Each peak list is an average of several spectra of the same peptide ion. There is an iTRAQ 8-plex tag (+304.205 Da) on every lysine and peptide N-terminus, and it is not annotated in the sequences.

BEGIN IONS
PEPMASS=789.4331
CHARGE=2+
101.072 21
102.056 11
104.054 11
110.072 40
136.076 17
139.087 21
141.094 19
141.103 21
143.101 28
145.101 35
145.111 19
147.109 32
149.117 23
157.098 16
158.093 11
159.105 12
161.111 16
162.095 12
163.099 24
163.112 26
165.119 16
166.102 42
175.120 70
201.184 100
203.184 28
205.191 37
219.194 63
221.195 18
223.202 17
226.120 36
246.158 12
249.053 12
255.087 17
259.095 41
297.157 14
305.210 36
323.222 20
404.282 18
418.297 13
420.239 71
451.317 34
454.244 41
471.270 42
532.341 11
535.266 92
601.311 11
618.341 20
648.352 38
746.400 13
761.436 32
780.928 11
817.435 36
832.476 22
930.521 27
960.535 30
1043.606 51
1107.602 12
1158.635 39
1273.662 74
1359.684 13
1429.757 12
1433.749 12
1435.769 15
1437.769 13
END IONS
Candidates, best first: {"DDLLAQFPQAR": "almost certain"}
PTMs: only the fixed ones | Monoisotopic mass: 1576.8516 Da | Share of listed intensity explained: 42% | Bonds covered: 9 of 10 | Protein match: Esterase YbfF (ybfF, P75736) | Protein positions: 215-225 | Residues the ladder does not order: P8-Q9
Explained peaks: {"101.072": "Q immonium", "158.093": "y1-NH3", "175.120": "y1", "246.158": "y2", "297.157": "internal PQA", "305.210": "cleaved tag", "420.239": "b1", "454.244": "y4-NH3", "471.270": "y4", "535.266": "b2", "601.311": "y5-NH3", "618.341": "y5", "648.352": "b3", "746.400": "y6", "761.436": "b4", "780.928": "precursor-NH3^2+", "817.435": "y7", "832.476": "b5", "930.521": "y8", "960.535": "b6", "1043.606": "y9", "1107.602": "b7", "1158.635": "y10"}

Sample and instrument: The specimen is from Escherichia coli. Method used for fragmentation: HCD.